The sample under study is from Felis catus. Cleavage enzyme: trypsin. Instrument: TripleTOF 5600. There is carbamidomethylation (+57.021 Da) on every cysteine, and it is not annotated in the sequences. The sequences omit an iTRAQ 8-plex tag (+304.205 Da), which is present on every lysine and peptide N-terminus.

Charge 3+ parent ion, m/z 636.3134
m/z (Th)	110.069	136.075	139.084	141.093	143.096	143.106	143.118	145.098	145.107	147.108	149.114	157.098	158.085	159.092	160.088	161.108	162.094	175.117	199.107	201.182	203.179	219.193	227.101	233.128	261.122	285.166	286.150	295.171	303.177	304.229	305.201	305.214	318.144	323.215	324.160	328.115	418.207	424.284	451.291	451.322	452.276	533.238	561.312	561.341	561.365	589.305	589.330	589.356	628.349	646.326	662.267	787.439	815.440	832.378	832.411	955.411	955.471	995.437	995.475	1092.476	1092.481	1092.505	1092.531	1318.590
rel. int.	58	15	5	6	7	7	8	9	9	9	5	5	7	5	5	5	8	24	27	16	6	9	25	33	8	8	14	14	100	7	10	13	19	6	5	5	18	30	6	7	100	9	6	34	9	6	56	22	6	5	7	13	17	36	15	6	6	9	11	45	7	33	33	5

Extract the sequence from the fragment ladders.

The precursor sits at m/z 636.3134 with charge 3+, so the neutral mass is 1905.918 Da.

y ladder, read from the C-terminal end, beginning with water plus a proton (19.018):
y1 175.117: +156.099 = R
y2 303.177: +128.060 = Q
y3 418.207: +115.030 = D
y4 533.238: +115.031 = D
y5 662.267: +129.029 = E
y7 832.378: +170.111 = a gap that may be A + V, or G + L/I (this step gives no order)
y8 995.437: +163.059 = Y
y9 1092.505: +97.068 = P
y11 1318.590: +226.085 = a gap that may be E + P (this step gives no order)
Delta mass, final y ion to intact peptide (MH+): 588.34 = a gap that may be F + H, after taking off the terminal +304.21 (this step gives no order)

b series, read from the N-terminus, starting from a proton (1.007):
b1 452.276: +451.269 = F with the terminal +304.21
b2 589.330: +137.054 = H
b4 815.440: +226.110 = a gap that may be E + P (this step gives no order)

Putting the steps together: FH[gap 226.110]PY[gap 170.111]EDDQR. This is not a full sequence.

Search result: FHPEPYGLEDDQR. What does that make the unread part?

226.110: PE, 226.095 by calculation
170.111: GL, 170.106 by calculation
The whole peptide comes to 1905.916 Da, against 1905.918 measured.

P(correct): 0.99
Interpreted peaks: 303.177 y2, 452.276 b1, 110.069 H immonium, 589.330 b2, 832.378 y7, 561.341 a2, 1092.505 y9, 233.128 int(PY-CO), 424.284 a1, 199.107 int(PE-CO), 227.101 int(PE), 175.117 y1, 318.144 int(PYG), 418.207 y3, 815.440 b4, 136.075 Y immonium, 295.171 b2^2, 286.150 y2-NH3, 787.439 a4, 305.214 whole tag, 995.437 y8, 533.238 y4, 261.122 int(PY), 285.166 y2-H2O, 662.267 y5, 1318.590 y11